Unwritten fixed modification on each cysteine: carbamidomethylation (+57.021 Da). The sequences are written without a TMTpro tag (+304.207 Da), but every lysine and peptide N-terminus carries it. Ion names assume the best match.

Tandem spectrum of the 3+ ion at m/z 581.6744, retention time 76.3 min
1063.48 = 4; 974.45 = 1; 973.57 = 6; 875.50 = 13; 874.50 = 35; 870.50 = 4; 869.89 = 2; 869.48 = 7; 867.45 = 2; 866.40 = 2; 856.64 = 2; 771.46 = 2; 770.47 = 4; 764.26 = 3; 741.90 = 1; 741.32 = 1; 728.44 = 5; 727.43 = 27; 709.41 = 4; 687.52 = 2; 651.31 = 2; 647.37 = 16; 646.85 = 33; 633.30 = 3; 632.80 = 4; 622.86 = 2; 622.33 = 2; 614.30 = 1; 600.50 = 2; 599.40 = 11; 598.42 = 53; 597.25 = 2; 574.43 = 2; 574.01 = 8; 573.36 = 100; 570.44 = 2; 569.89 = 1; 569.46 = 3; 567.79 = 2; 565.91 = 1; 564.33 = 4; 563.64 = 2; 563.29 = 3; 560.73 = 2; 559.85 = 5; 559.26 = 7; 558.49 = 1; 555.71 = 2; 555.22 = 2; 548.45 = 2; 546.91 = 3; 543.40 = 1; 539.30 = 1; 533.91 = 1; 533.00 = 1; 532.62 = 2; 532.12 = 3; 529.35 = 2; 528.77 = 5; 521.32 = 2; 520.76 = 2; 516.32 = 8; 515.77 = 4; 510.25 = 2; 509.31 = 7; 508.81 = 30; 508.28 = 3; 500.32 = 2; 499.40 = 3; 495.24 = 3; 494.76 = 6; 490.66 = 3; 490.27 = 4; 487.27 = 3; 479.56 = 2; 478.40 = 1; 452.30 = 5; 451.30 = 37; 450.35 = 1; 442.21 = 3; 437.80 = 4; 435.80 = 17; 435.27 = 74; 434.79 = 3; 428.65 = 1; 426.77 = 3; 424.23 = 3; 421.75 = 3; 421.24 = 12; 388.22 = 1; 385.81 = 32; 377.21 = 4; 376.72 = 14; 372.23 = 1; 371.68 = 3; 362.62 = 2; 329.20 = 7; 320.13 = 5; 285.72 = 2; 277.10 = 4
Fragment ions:
ion	m/z
b7²⁺	573.36
b5²⁺	435.27
y2	598.42
y1	451.30
y4	874.50
b8²⁺	646.85
b4²⁺	385.81
b6²⁺	508.81
y3	727.43
b4-H2O²⁺	376.72
y4 M+1	875.50
y2 M+1	599.40
b5	869.48
y5	973.57
y3 M+1	728.44
y1 M+1	452.30
y4²⁺	437.80
y3-H2O	709.41
b4	770.47
b1	442.21
y5²⁺	487.27
b4 M+1	771.46
y5 M+1	974.45
Plausible peptides:
* HQSLVFEFK (confident)
Modified residues: only the fixed ones; Formula: C70[13C]14H129N15[15N]4O20; Calculated monoisotopic mass: 1742.0012 Da; Error: +0.1 ppm; Bond coverage: 6 of 8; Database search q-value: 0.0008; Protein match: Glycerophosphoryl diester phosphodiesterase (KY5_1899, A0A291Q610); Location: 151-159; Species: Streptomyces formicae; Observed mass: 1742.001 Da; Specificity: one end was not made by the enzyme; Order not fixed by the main ion series: Q2-L4

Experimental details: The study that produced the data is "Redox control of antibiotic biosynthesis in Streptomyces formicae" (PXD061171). Species: Streptomyces formicae. Sample details: material: whole-cell biomass; medium: SFM agar; time: 5 days growth. The proteins had been digested by trypsin. The spectra come from Orbitrap Eclipse, and fragmentation was by CID. MS2 resolution: low (0.5 m/z tolerance).